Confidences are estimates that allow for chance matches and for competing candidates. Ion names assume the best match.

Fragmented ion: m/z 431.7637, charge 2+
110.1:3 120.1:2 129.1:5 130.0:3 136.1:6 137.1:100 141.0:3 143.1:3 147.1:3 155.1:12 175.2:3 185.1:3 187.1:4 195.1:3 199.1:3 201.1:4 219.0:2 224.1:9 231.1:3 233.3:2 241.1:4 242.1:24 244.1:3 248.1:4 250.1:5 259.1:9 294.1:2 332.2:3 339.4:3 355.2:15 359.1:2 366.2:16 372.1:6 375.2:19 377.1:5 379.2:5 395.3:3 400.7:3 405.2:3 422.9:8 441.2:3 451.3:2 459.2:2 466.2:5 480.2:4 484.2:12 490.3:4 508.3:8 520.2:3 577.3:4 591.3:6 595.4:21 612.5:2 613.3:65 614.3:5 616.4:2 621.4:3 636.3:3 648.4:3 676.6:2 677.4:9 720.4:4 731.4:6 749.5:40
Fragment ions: y1 +K[+8.0142] at 155.1; y2 +S at 242.1; y3 +L at 355.2; y4 +E at 484.2; y5 +E at 613.3; b2 +K[+8.0142]I at 250.1; b3 +E at 379.2; b4 +E at 508.3; b5 +L at 621.4; y1-H2O at 137.1; y2-H2O at 224.1; y4-H2O at 466.2; y5-H2O at 595.4; b4-H2O at 490.3; precursor-H2O(2+) at 422.9; y5 iso1 at 614.3
Putative IDs:
1. K[+8.0142]IEELSK[+8.0142] (45%)
2. K[+8.0142]LEELSK[+8.0142] (45%)
3. IK[+8.0142]EELSK[+8.0142] (10%)
Precursor neutral mass: 861.513 Da

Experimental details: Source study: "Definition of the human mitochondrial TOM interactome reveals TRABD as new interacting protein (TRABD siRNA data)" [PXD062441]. The sample was obtained from Homo sapiens. Sample conditions: strain: HEK293 Flp-In T-REx; material: whole cell lysate; medium: SILAC DMEM high glucose with 10% dialyzed FBS; time: 72 h after siRNA transfection; silac mix: TRABD siRNA versus non-targeting siRNA. The enzyme used for digestion was trypsin. MS instrument: Orbitrap Ascend | fragmentation: HCD. Low-resolution MS/MS; allow 0.5 m/z on fragment masses.